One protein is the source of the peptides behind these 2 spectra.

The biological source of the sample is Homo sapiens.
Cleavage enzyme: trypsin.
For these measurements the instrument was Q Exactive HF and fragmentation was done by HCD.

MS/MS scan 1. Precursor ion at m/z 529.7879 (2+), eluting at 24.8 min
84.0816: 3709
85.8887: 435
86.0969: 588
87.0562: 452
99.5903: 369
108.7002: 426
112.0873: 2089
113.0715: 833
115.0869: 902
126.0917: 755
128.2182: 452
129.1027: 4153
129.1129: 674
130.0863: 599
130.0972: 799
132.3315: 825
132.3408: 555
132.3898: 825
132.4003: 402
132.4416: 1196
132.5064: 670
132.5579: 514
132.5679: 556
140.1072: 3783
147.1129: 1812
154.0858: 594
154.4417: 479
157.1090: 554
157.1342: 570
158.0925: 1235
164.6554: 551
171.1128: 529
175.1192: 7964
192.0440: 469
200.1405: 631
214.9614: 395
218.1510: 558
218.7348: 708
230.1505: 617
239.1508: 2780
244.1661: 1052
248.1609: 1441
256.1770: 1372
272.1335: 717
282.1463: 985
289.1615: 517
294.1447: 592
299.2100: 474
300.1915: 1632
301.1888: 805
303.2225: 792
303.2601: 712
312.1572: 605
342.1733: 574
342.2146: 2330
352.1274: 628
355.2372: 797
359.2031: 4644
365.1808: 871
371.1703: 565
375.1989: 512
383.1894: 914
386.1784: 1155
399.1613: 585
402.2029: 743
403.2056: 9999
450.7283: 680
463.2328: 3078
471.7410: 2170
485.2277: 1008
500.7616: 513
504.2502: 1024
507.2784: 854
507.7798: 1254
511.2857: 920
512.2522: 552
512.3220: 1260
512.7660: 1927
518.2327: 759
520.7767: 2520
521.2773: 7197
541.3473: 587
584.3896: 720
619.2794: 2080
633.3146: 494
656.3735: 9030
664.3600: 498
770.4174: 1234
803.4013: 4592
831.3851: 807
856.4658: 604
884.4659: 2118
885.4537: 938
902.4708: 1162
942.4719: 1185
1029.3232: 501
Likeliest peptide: VRK(prop)TDNNR
Posterior probability: 90%
Assignments:
- 403.2056: y3
- 656.3735: b5
- 175.1192: y1
- 521.2773: prec-NH3 2+
- 803.4013: y6
- 239.1508: b2-NH3
- 471.7410: y7-NH3 2+
- 884.4659: b7
- 112.0873: immonium R-NH3
- 619.2794: y5
- 256.1770: b2
- 158.0925: y1-NH3
- 770.4174: b6
- 942.4719: y7-NH3
- 386.1784: y3-NH3
- 518.2327: y4
- 402.2029: y6 2+
- 272.1335: y2-NH3
- 129.1129: immonium R
- 856.4658: a7
- 541.3473: b4
- 157.1090: y1-H2O
- 289.1615: y2
- 87.0562: immonium N

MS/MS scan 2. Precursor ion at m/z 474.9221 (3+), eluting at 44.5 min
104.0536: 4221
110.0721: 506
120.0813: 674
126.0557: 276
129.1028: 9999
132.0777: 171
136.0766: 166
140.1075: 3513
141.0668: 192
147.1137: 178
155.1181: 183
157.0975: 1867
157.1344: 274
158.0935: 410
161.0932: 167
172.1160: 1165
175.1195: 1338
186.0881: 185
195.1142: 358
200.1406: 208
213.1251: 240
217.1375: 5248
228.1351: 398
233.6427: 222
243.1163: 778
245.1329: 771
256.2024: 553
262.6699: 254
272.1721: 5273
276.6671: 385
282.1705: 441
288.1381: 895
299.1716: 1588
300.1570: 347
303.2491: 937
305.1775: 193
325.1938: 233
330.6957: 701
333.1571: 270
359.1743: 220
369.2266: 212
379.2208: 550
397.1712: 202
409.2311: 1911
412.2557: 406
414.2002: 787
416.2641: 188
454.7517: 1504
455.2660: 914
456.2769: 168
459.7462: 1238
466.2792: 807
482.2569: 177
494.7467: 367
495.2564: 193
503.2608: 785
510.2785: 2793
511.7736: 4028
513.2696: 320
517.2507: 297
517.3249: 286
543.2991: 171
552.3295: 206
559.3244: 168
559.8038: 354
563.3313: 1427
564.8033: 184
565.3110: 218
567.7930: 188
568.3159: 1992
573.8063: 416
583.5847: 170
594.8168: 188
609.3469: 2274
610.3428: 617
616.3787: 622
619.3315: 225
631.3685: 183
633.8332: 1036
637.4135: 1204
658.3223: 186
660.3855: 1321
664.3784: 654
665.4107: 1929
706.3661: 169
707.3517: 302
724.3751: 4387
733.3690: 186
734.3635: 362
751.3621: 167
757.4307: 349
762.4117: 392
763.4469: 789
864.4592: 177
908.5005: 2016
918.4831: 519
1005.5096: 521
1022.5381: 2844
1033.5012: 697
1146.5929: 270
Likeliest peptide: GVMINK(prop)DVTHPR
Posterior probability: 90%
Assignments:
- 129.1028: a2
- 272.1721: y2
- 217.1375: int MI-CO
- 724.3751: y6
- 104.0536: immonium M
- 511.7736: y8 2+
- 1022.5381: y8
- 510.2785: y4
- 609.3469: y5
- 908.5005: y7
- 568.3159: y9 2+
- 409.2311: y3
- 157.0975: b2
- 299.1716: int NK(prop)
- 454.7517: y7 2+
- 175.1195: y1
- 633.8332: y10 2+
- 288.1381: b3
- 414.2002: int NK(prop)D
- 503.2608: y8-NH3 2+
- 245.1329: int MI
- 1005.5096: y8-NH3
- 110.0721: immonium H
- 158.0935: y1-NH3
- 412.2557: int INK(prop)
- 228.1351: int IN
- 559.8038: y9-NH3 2+
- 300.1570: int K(prop)D
- 513.2696: int NK(prop)DV
- 707.3517: y6-NH3
- 359.1743: int MIN
- 200.1406: int IN-CO
- 305.1775: y5 2+
- 543.2991: int MINK(prop)
- 706.3661: y6-H2O

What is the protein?
T-complex protein 1 subunit gamma (CCT3, P49368).

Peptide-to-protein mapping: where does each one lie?
GVMINKDVTHPR (217-228), VRKTDNNR (315-322).

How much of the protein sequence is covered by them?
20 of 545 amino acid residues (4%).